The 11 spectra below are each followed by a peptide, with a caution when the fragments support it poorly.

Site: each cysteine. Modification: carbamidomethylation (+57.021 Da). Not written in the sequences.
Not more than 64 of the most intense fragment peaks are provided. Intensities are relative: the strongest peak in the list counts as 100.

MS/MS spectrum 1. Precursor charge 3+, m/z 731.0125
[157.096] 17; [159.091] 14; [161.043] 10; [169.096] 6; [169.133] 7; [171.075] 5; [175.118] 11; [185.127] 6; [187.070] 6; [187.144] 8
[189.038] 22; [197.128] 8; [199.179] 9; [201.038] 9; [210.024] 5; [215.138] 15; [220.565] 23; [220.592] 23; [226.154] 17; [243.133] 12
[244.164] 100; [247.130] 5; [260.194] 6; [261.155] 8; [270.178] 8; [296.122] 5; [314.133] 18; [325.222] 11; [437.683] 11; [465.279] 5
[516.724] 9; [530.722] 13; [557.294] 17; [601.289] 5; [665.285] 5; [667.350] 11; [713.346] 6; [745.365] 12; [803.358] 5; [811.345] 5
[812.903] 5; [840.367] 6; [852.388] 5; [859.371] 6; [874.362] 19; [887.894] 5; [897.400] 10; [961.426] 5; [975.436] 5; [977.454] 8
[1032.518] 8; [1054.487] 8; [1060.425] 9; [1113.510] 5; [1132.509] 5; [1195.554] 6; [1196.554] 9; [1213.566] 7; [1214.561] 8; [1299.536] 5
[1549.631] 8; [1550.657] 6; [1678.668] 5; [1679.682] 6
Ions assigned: y(2) (244.164), y(5) (557.294), y(7) (745.365), y(10) (1032.518), y(18)^2+ (961.426), b(2) (157.096), b(3) (270.178), b(9) (874.362), b(9)^2+ (437.683), b(10) (1060.425), b(10)^2+ (530.722), y(2)-18 (226.154), b(13)-18^2+ (665.285), internal-PTD-18 (296.122), internal-PTD (314.133), immonium W (159.091)
Matches:
  GVLEGGHSDWVTSVSTPTDPK + a sodium ion in place of a proton (+21.982 Da) (site open)	about even

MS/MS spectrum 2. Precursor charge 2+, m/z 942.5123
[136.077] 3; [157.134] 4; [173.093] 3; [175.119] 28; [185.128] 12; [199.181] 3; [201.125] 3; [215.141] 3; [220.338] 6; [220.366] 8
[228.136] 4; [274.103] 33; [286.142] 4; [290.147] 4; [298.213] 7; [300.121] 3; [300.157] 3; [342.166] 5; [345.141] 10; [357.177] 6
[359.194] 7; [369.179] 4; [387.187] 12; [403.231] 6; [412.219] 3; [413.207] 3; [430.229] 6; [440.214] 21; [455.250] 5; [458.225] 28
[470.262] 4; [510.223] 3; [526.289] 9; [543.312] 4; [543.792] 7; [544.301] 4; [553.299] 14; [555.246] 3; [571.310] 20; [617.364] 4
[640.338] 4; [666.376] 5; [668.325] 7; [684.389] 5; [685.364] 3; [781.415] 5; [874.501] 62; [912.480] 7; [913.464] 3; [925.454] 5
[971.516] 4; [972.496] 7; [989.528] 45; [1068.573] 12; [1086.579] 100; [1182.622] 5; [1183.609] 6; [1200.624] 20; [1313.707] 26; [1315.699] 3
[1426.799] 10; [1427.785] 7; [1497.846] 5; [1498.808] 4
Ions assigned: y(1) (175.119), y(2) (290.147), y(3) (403.231), y(5) (617.364), y(8) (874.501), y(11) (1200.624), y(12) (1313.707), y(13) (1426.799), y(14) (1497.846), b(3) (274.103), b(4) (387.187), b(5) (458.225), b(6) (571.310), b(7) (684.389), y(9)-17 (971.516), y(10)-17 (1068.573), y(11)-18 (1182.622), y(11)-17 (1183.609), b(4)-18 (369.179), b(5)-18 (440.214), b(6)-18 (553.299), b(7)-18 (666.376), b(8)-18 (781.415), a(4) (359.194), a(5) (430.229), a(6) (543.312), internal-IA-28 (157.134), internal-IA (185.128), internal-SL (201.125), internal-LT (215.141), internal-GDI (286.142), internal-IAL (298.213), internal-DIA (300.157), internal-GDIA (357.177)
Matches:
  TGDIALLS[+27.9949]PNGSLTIIDR	highly likely
Formula: C81H138N22O29 | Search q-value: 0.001

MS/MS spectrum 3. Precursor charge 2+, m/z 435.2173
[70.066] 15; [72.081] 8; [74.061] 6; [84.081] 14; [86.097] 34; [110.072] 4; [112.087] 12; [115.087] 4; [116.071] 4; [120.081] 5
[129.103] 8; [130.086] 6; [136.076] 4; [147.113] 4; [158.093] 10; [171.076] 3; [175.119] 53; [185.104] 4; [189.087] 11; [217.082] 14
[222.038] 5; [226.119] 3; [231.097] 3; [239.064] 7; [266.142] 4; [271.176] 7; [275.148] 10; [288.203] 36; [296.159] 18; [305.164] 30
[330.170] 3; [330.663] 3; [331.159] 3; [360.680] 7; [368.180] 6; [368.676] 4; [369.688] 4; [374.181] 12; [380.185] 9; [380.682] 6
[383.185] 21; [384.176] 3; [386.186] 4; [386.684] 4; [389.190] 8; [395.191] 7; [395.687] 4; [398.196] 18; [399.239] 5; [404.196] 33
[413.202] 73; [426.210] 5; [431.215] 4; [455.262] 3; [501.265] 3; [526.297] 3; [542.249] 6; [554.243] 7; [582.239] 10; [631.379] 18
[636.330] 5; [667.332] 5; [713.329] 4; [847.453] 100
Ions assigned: y(1) (175.119), y(2) (288.203), b(2) (217.082), b(3) (330.170), b(4) (431.215), b(5) (582.239), y(1)-17 (158.093), y(2)-17 (271.176), y(5)-17 (636.330), b(4)-18 (413.202), a(2) (189.087), a(5) (554.243), immonium T (74.061), immonium L/I (86.097), immonium R-17 (112.087)
Matches:
  SEITELR + a sodium ion in place of a proton (+21.982 Da) (site open)	highly likely

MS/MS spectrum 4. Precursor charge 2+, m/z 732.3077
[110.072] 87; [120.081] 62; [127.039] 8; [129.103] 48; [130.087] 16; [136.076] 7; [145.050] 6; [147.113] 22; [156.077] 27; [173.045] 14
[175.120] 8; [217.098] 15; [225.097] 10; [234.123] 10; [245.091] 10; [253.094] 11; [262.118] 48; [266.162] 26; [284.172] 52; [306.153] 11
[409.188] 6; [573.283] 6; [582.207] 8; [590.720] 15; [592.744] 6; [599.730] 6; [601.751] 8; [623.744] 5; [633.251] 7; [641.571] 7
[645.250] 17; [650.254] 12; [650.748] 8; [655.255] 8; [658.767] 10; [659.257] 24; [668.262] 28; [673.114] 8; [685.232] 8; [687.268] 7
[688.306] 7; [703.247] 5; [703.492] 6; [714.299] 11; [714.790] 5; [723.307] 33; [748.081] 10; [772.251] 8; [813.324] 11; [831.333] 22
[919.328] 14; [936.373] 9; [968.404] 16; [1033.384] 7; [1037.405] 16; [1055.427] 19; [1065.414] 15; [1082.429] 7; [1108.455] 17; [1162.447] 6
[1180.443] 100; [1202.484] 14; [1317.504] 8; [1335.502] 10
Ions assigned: y(1) (147.113), y(2) (284.172), y(7) (831.333), y(8) (968.404), y(9) (1055.427), y(10) (1202.484), y(10)^2+ (601.751), y(11)^2+ (658.767), b(2) (262.118), b(3) (409.188), b(9) (1065.414), b(10) (1180.443), b(10)^2+ (590.720), b(11) (1317.504), b(11)^2+ (659.257), y(1)-18 (129.103), y(1)-17 (130.087), y(2)-18 (266.162), y(7)-18 (813.324), y(9)-18 (1037.405), y(10)-18^2+ (592.744), b(2)-17 (245.091), b(10)-18 (1162.447), b(10)-17^2+ (582.207), b(11)-18^2+ (650.254), b(11)-17^2+ (650.748), a(2) (234.123), precursor-18^2+ (723.307), internal-SH (225.097), internal-DH (253.094), immonium H (110.072), immonium F (120.081)
Matches:
  FNFSHGSHEDHK and a sodium ion in place of a proton (+21.982 Da), position not fixed by the fragments	highly likely

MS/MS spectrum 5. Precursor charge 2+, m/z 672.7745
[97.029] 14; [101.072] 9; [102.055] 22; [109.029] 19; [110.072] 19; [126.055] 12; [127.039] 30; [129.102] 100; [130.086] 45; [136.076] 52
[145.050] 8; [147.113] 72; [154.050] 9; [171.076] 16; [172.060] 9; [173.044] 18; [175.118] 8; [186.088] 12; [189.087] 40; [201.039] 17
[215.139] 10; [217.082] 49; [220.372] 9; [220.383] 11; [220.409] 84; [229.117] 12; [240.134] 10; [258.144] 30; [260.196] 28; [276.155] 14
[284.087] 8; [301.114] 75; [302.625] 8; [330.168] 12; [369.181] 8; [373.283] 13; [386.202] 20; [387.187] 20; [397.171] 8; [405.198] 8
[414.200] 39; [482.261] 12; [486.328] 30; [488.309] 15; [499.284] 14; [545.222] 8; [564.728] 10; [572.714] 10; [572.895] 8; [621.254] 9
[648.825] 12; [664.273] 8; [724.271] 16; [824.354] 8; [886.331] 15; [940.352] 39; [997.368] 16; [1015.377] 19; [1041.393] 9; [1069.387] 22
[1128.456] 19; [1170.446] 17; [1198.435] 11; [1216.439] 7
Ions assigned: y(1) (147.113), y(2) (276.155), y(3) (405.198), y(8) (1015.377), y(9) (1128.456), y(9)^2+ (564.728), b(2) (217.082), b(3) (330.168), b(6) (724.271), b(8) (940.352), b(9) (1069.387), b(10) (1198.435), y(1)-18 (129.102), y(1)-17 (130.086), y(2)-18 (258.144), y(3)-18 (387.187), y(5)-17^2+ (302.625), y(8)-18 (997.368), a(2) (189.087), a(9) (1041.393), a(10) (1170.446), precursor-17^2+ (664.273), immonium E (102.055)
Matches:
  SELENETDEEK + a sodium ion in place of a proton (+21.982 Da) (site open)	highly likely

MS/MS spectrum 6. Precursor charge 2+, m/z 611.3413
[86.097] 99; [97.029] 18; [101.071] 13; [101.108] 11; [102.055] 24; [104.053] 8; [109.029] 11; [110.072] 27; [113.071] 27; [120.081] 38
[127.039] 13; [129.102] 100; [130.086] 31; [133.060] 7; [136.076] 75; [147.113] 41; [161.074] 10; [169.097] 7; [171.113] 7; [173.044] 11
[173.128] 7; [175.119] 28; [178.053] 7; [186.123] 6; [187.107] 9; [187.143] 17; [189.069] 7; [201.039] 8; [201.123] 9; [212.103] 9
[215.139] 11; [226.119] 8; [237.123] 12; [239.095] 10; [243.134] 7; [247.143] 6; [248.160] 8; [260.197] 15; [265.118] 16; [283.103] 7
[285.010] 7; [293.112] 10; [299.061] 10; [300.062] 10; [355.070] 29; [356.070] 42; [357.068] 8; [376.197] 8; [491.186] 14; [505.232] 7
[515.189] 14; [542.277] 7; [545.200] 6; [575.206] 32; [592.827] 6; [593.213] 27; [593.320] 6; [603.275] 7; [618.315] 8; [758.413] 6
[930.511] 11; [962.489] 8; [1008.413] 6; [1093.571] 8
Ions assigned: y(1) (147.113), y(2) (260.197), y(8) (930.511), y(9) (1093.571), b(8) (962.489), y(1)-18 (129.102), y(1)-17 (130.086), a(1) (101.108), immonium L/I (86.097), immonium E (102.055), immonium Y (136.076)
Matches:
  KYEEVALEIK	more likely than not

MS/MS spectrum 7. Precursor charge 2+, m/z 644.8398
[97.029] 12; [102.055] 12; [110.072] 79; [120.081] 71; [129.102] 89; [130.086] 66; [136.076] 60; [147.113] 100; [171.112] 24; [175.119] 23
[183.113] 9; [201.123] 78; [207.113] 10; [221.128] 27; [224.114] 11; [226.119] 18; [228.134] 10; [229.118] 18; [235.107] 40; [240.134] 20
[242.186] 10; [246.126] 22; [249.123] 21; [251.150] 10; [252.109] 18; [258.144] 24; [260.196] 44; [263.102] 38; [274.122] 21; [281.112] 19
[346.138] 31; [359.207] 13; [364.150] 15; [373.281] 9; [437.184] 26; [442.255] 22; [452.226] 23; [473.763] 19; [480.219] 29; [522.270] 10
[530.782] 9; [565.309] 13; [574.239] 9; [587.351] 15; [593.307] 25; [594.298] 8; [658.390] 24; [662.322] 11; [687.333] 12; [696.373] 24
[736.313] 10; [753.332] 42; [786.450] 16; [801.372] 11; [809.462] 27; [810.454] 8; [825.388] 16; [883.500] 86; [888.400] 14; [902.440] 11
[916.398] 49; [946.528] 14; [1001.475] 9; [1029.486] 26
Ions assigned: y(1) (147.113), y(2) (260.196), y(3) (373.281), y(5) (696.373), y(6) (809.462), y(7) (946.528), y(7)^2+ (473.763), y(8)^2+ (530.782), b(2) (229.118), b(4) (480.219), b(5) (593.307), b(6) (753.332), b(7) (916.398), b(8) (1029.486), y(1)-18 (129.102), y(1)-17 (130.086), y(2)-18 (242.186), y(8)-17^2+ (522.270), b(6)-17 (736.313), a(2) (201.123), a(4) (452.226), a(5) (565.309), a(7) (888.400), internal-NH-28 (224.114), internal-LN (228.134), internal-LC-28 (246.126), internal-HL (251.150), internal-NH (252.109), internal-LC (274.122), internal-LCY (437.184), internal-HLCY (574.239), immonium H (110.072), immonium Y (136.076)
Matches:
  DLNHLCYLLK	almost certain
Formula: C58H93N15O16S | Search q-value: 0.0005

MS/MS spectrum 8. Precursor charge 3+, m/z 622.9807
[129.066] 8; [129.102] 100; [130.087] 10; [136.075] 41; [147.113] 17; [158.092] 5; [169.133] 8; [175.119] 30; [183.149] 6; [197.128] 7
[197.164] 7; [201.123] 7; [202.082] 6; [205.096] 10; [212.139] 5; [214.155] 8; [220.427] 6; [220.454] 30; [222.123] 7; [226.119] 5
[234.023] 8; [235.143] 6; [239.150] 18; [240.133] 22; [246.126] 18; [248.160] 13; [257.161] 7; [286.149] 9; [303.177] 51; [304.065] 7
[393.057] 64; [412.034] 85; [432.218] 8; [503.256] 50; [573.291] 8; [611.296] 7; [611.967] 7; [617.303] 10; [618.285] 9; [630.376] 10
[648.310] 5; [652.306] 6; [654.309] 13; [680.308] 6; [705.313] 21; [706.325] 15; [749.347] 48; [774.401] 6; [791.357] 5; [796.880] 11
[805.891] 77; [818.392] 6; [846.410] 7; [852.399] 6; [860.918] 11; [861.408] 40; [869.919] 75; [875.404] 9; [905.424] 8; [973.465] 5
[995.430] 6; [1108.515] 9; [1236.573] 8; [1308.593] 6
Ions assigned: no assignments
Matches: unidentified

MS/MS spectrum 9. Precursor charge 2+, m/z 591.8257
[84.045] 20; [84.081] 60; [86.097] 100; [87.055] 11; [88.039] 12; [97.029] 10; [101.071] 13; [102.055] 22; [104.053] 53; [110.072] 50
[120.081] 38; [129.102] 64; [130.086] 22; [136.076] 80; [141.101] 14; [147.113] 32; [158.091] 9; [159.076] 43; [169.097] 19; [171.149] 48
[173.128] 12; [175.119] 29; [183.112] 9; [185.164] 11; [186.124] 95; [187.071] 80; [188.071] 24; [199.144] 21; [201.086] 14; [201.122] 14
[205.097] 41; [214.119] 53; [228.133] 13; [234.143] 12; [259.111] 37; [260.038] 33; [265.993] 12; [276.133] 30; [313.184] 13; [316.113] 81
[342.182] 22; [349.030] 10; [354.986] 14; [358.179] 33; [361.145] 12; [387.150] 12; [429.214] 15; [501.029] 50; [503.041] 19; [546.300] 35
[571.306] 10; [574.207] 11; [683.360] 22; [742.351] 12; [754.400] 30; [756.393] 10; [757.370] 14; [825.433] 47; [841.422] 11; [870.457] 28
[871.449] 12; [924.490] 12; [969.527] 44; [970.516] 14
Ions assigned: y(1) (147.113), y(2) (234.143), y(7) (757.370), y(8) (870.457), y(9) (969.527), b(2) (214.119), b(3) (313.184), y(1)-18 (129.102), y(1)-17 (130.086), a(1) (87.055), a(2) (186.124), immonium K-17 (84.081), immonium L/I (86.097)
Matches:
  NVVLADTTISK with a sodium ion in place of a proton (+21.982 Da); the site is not settled	about even

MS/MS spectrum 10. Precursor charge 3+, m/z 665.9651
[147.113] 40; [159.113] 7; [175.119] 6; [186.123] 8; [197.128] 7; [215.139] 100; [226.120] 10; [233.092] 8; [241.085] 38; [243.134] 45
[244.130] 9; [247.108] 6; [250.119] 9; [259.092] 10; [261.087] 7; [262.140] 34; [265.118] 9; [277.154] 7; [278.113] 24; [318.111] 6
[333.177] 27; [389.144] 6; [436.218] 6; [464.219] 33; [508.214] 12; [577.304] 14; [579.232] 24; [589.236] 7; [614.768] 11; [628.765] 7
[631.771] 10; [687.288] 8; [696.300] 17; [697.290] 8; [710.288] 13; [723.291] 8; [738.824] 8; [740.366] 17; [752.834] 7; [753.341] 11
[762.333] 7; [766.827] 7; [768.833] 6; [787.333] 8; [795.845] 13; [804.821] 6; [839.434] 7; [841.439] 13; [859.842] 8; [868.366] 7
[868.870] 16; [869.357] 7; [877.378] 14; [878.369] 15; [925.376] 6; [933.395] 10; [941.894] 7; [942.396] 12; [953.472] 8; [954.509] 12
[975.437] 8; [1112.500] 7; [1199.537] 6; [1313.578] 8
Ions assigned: no assignments
Matches: none found

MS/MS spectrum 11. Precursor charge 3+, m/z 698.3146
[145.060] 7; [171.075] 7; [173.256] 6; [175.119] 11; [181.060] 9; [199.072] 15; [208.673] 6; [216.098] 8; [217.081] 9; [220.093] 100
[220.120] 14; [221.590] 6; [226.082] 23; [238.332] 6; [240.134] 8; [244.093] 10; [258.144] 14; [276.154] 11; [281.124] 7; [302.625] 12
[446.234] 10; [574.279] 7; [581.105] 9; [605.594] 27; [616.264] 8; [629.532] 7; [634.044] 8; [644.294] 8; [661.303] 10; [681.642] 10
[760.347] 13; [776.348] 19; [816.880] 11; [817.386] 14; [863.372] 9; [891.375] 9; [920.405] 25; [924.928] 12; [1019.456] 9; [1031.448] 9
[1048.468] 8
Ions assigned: y(2) (276.154), y(5) (661.303), y(6) (776.348), y(7) (891.375), y(8) (1019.456), y(9)^2+ (574.279), y(12)^2+ (760.347), y(13)^2+ (816.880), y(15)^2+ (924.928), b(2) (244.093), y(2)-18 (258.144), y(5)-17 (644.294), b(2)-18 (226.082), a(2) (216.098), y(13)^2+ 13C (817.386)
Matches:
  ENTDINEEKKDDQQEEK picked at isotope +1	almost certain
Formula: C83H134N24O39 | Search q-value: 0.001

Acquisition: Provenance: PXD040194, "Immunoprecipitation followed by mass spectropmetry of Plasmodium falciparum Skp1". Sample origin: Plasmodium falciparum 3D7. Protease for the digest: trypsin. Precursors were fragmented using HCD; instrument: Q Exactive HF.